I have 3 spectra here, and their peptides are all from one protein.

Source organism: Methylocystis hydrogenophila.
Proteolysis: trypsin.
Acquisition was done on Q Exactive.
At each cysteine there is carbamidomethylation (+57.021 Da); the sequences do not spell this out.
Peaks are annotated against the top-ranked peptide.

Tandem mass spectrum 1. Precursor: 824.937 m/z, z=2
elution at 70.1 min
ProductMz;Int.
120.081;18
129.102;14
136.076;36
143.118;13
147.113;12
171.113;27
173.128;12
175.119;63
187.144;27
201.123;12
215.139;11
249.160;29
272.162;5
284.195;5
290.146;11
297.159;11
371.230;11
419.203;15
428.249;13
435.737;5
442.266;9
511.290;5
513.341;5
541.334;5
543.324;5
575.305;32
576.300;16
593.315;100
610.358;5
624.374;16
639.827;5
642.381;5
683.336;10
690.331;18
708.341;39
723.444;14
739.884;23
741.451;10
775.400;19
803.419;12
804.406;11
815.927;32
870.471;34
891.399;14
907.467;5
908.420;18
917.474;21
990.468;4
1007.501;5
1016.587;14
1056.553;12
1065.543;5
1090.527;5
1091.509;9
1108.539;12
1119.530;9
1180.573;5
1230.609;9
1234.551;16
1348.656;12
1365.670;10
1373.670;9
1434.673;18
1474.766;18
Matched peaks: 175.12 is y1, 290.15 is y2, 593.32 is y4, 708.34 is y5, 908.42 is y7, 1007.50 is y8, 1108.54 is y9, 639.83 is y11(2+), 1365.67 is y12, 683.34 is y12(2+), 739.88 is y13(2+), 775.40 is y14(2+), 171.11 is b2, 284.20 is b3, 371.23 is b4, 428.25 is b5, 541.33 is b6, 642.38 is b7, 741.45 is b8, 1056.55 is b11, 1474.77 is b14, 575.31 is y4-H2O, 690.33 is y5-H2O, 891.40 is y7-NH3, 990.47 is y8-NH3, 1090.53 is y9-H2O, 1091.51 is y9-NH3, 1348.66 is y12-NH3, 624.37 is b7-H2O, 723.44 is b8-H2O, 143.12 is a2, 513.34 is a6, 815.93 is prec-H2O(2+), 173.13 is int LS-CO, 187.14 is int LT-CO, 201.12 is int LS, 215.14 is int LT, 272.16 is int ALS, 419.20 is int DFR, 120.08 is imm F
Proposed sequence: VALSGLTVAEDFRDR
Reliability: 0.99

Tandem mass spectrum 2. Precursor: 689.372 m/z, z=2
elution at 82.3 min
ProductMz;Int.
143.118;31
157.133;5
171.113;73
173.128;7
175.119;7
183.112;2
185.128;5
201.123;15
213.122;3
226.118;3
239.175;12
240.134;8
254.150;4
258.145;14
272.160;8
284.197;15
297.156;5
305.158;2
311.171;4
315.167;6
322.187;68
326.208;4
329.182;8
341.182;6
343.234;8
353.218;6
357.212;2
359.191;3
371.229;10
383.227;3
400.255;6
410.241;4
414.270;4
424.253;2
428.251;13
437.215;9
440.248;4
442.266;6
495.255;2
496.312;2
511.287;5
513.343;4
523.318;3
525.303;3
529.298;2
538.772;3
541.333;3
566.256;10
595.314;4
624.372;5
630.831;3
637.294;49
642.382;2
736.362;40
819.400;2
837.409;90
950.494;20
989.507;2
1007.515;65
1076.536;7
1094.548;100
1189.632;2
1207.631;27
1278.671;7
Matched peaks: 175.12 is y1, 322.19 is y2, 437.22 is y3, 566.26 is y4, 637.29 is y5, 736.36 is y6, 837.41 is y7, 950.49 is y8, 1007.52 is y9, 1094.55 is y10, 1207.63 is y11, 1278.67 is y12, 171.11 is b2, 284.20 is b3, 371.23 is b4, 428.25 is b5, 541.33 is b6, 642.38 is b7, 305.16 is y2-NH3, 819.40 is y7-H2O, 989.51 is y9-H2O, 495.26 is y9-H2O(2+), 1076.54 is y10-H2O, 538.77 is y10-H2O(2+), 1189.63 is y11-H2O, 595.31 is y11-H2O(2+), 630.83 is y12-H2O(2+), 353.22 is b4-H2O, 410.24 is b5-H2O, 523.32 is b6-H2O, 624.37 is b7-H2O, 143.12 is a2, 343.23 is a4, 400.26 is a5, 513.34 is a6, 157.13 is int AL-CO, 173.13 is int LS-CO, 183.11 is int LS-H2O, 185.13 is int AL, 201.12 is int LS, 240.13 is int LSG-H2O, 254.15 is int ALS-H2O, 258.15 is int LSG, 272.16 is int ALS, 329.18 is int ALSG, 359.19 is int SGLT
Proposed sequence: VALSGLTVAEDFR
Reliability: 0.99

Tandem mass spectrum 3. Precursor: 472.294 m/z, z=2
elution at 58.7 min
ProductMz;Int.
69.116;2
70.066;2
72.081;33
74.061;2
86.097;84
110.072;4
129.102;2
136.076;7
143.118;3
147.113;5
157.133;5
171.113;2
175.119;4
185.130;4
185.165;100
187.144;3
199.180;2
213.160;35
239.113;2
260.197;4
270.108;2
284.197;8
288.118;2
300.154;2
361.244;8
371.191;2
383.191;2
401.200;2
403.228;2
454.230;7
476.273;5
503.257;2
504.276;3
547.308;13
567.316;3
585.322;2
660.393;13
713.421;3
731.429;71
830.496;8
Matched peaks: 147.11 is y1, 260.20 is y2, 361.24 is y3, 476.27 is y4, 547.31 is y5, 660.39 is y6, 731.43 is y7, 830.50 is y8, 213.16 is b2, 284.20 is b3, 129.10 is y1-H2O, 713.42 is y7-H2O, 185.17 is a2, 143.12 is int VA-CO, 157.13 is int AL-CO, 171.11 is int VA, 185.13 is int AL, 270.11 is int ADT-H2O, 288.12 is int ADT, 300.15 is int LAD, 371.19 is int ALAD, 401.20 is int LADT, 72.08 is imm V, 74.06 is imm T, 86.10 is imm L/I
Proposed sequence: LVALADTIK
Reliability: 0.99

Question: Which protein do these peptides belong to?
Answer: ATP synthase subunit beta (atpD, A0A3G8M5E6, Methylocystis rosea).

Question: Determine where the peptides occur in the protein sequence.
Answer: VALSGLTVAEDFR (230-242), VALSGLTVAEDFRDR (230-244), LVALADTIK (428-436).

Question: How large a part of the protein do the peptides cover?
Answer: They cover 24 of 475 residues (5%).